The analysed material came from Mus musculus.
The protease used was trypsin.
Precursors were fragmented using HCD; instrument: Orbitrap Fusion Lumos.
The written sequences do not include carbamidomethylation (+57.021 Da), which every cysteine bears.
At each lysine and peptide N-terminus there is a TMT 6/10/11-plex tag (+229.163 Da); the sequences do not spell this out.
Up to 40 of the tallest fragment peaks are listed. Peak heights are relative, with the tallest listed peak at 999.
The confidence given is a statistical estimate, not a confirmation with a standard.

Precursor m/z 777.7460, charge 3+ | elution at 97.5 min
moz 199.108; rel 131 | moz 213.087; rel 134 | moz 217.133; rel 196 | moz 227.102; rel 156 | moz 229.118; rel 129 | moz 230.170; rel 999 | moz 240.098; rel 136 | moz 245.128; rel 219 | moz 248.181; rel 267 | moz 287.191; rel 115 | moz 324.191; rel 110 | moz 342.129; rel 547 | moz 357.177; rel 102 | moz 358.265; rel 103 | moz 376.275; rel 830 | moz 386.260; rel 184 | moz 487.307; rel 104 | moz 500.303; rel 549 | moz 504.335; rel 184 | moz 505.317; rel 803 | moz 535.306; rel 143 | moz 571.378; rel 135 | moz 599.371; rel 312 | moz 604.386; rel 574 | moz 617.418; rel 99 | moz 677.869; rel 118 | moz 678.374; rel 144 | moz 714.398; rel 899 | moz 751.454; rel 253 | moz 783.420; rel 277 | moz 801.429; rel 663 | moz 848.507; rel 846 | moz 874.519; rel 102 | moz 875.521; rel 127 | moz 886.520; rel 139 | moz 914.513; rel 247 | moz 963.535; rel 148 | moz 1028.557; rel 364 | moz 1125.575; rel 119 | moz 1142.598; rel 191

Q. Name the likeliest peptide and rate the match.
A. GVNVDSLNNPEDPFVEK - 0.99

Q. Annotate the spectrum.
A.
| m/z | ion |
|---|---|
| 199.108 | internal PE-28 |
| 213.087 | internal DP |
| 217.133 | internal PF-28 |
| 227.102 | internal PE |
| 229.118 | internal VE |
| 230.170 | tag ion |
| 245.128 | internal PF |
| 287.191 | b1 |
| 342.129 | internal PED |
| 358.265 | a2 |
| 376.275 | y1 |
| 386.260 | b2 |
| 487.307 | y2-18 |
| 500.303 | b3 |
| 505.317 | y2 |
| 571.378 | a4 |
| 599.371 | b4 |
| 604.386 | y3 |
| 714.398 | b5 |
| 751.454 | y4 |
| 783.420 | b6-18 |
| 801.429 | b6 |
| 848.507 | y5 |
| 886.520 | a7 |
| 914.513 | b7 |
| 963.535 | y6 |
| 1028.557 | b8 |
| 1125.575 | b9-17 |
| 1142.598 | b9 |

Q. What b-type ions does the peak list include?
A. b1, b2, b3, b4, b5, b6, b7, b8 and b9.